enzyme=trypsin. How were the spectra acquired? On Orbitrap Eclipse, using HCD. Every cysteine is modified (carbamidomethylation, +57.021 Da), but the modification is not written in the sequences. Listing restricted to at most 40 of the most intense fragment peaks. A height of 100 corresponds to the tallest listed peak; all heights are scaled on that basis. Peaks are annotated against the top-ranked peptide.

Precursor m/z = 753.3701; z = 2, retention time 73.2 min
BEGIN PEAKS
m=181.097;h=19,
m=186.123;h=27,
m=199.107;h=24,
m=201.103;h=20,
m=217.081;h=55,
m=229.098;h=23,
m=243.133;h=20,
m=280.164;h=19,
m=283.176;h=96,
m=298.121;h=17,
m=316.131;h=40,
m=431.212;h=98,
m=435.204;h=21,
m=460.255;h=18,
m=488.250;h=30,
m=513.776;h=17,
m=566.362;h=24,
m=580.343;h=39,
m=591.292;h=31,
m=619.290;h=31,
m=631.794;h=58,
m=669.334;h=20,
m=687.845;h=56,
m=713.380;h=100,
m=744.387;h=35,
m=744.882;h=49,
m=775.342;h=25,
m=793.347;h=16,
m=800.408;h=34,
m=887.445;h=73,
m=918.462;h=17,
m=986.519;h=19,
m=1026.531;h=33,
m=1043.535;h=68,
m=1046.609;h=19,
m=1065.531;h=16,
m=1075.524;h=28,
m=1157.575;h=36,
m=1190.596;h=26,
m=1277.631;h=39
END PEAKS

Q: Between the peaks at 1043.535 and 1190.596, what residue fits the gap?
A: Observed 147.061, residue mass 147.068, matched to phenylalanine (F).

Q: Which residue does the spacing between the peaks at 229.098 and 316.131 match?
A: A difference of 87.033 is observed; it matches serine (S), residue mass 87.032.

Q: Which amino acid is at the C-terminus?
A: Aspartate, i.e. D.

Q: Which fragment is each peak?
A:
y4	431.212
y7 +PGK	713.380
y8 +S	800.408
y9 +S	887.445
y10 +V	986.519
y11 +G	1043.535
y12 +F	1190.596
y13 +S	1277.631
y14²⁺ +P	687.845
b2 +MP	229.098
b3 +S	316.131
b6 +FGV	619.290
b8 +SS	793.347
b11 +PGK	1075.524
b3-H2O	298.121
b8-H2O	775.342
a2	201.103
a6	591.292
internal-PT-H2O	181.097
internal-GK	186.123
internal-PT	199.107
internal-PGK	283.176
internal-PSFGV	488.250
internal-PGKPTV	580.343

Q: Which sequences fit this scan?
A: MPSFGVSSPGKPTVD
Est. probability: 99%